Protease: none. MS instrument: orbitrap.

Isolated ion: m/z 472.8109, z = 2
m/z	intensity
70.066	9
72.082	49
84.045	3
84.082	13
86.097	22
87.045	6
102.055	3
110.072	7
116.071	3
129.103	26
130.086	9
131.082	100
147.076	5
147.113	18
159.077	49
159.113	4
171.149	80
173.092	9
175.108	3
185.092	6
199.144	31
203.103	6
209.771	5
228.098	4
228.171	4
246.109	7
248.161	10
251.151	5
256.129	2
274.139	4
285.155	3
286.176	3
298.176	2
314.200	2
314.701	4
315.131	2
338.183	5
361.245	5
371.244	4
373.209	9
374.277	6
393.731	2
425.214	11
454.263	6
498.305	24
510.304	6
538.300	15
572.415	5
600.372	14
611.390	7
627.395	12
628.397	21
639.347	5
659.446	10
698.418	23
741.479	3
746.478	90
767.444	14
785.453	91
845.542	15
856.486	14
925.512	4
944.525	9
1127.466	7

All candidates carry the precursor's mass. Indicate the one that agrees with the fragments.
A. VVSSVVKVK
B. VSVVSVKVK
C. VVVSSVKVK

Final answer: A, VVSSVVKVK. Count of matched b and y ions: 9 for A, 5 for B and 5 for C.

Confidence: 0.99
Annotated peaks: 147.113 y1+; 374.277 y3+; 572.415 y5+; 659.446 y6+; 746.478 y7+; 845.542 y8+; 199.144 b2+; 286.176 b3+; 373.209 b4+; 129.103 y1-H2O+; 130.086 y1-NH3+; 228.171 y2-H2O+; 454.263 b5-H2O+; 171.149 a2+; 256.129 int. VSS-H2O; 274.139 int. VSS; 72.082 immonium V; 84.082 immonium K-NH3
Likely interfering peptide: SASSLHLTK (2+), giving 159.077 b2+; 246.109 b3+; 248.161 y2+; 361.245 y3+; 498.305 y4+; 611.390 y5+; 698.418 y6+; 785.453 y7+; 856.486 y8+